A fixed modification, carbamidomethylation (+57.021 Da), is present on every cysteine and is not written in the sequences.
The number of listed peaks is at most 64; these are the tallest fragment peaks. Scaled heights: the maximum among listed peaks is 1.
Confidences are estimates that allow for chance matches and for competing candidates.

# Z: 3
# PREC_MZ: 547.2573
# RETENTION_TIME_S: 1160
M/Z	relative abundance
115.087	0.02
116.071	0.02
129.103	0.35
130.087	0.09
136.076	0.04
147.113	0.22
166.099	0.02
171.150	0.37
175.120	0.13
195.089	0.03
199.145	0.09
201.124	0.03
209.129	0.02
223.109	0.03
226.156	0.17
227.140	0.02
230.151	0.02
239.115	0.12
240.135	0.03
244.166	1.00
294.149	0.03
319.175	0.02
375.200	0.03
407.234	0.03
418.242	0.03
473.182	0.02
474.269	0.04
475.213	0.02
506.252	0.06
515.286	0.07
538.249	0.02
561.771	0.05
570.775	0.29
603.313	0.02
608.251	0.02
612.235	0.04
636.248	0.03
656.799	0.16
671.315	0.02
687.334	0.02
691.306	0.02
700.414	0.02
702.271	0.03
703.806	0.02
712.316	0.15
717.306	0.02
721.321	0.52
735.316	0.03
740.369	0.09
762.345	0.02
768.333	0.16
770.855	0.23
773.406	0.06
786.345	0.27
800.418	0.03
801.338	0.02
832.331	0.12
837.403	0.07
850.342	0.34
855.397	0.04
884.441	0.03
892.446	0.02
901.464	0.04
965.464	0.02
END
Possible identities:
1) VVEGDERDHEVAER (0.90)
Modifications: none | Formula: C66H106N22O27 | Mass error: -5.9 ppm | Share of listed intensity explained: 37% | Cleavages seen: 11 of 13 | Source protein: Coagulation factor IX (f9b, A0A671VI56) | Position in protein: 364-377 | Organism: Sparus aurata | Observed mass: 1638.750 Da
Fragment ions:
171.150 a2
175.120 y1
199.145 b2
375.200 y3
474.269 y4
506.252 y8^2+
561.771 y9-H2O^2+
570.775 y9^2+
603.313 y5
656.799 y11^2+
712.316 y12-H2O^2+
721.321 y12^2+
740.369 y6
762.345 y13-NH3^2+
770.855 y13^2+
855.397 y7

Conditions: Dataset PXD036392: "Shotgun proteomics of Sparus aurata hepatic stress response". The sample analysed here came from Sparus aurata. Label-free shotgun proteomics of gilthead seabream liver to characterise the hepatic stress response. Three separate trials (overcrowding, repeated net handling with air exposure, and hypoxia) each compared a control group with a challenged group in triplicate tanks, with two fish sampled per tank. Liver proteins extracted in urea/thiourea/CHAPS, cleaned up, SP3 digestion with Trypsin/LysC; 500 ng peptides on nanoLC (50 cm C18 EASY-Spray) coupled to Q Exactive, positive-mode DDA top-10 HCD, label-free. The sample: material: liver; trial: overcrowding; time: 54 days. Digest: trypsin. Analysis was carried out on Q Exactive.